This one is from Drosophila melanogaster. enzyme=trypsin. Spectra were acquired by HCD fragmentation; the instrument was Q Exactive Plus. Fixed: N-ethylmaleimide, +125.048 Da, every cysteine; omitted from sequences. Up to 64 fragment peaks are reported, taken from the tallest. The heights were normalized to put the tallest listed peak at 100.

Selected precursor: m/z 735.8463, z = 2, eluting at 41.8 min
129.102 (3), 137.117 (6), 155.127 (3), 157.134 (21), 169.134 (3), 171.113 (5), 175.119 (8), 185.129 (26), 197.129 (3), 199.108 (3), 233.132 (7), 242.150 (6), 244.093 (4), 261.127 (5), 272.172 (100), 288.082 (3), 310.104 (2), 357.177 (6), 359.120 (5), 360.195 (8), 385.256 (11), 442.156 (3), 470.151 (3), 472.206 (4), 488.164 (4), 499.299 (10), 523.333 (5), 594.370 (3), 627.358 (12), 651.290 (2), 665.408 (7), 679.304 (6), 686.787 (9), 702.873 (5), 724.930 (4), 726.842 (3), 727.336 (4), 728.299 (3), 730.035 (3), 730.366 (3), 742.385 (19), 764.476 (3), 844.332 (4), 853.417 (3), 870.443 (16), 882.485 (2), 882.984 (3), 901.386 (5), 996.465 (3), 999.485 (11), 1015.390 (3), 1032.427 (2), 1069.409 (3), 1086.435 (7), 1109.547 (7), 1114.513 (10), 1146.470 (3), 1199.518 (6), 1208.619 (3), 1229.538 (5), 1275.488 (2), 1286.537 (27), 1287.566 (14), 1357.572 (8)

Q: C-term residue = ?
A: R, that is, arginine.

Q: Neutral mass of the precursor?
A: That works out to 1469.678 Da: (m/z − 1.00728) × 2.

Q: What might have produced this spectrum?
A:
  IAGDDEQDQNIPR (very high, 99%)

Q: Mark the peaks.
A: 175.12 y1 | 272.17 y2 | 385.26 y3 | 499.30 y4 | 627.36 y5 | 742.39 y6 | 870.44 y7 | 999.49 y8 | 1114.51 y9 | 1229.54 y10 | 679.30 y12^2 | 185.13 b2 | 242.15 b3 | 357.18 b4 | 472.21 b5 | 844.33 b8 | 1086.44 b10 | 1199.52 b11 | 853.42 y7-NH3 | 1069.41 b10-NH3 | 157.13 a2 | 726.84 p-H2O^2 | 727.34 p-NH3^2 | 244.09 internal-QD | 288.08 internal-GDD | 359.12 internal-AGDD | 488.16 internal-DDEQ

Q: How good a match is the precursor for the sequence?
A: The mass error is +2.3 ppm, as the calculated m/z is 735.8446.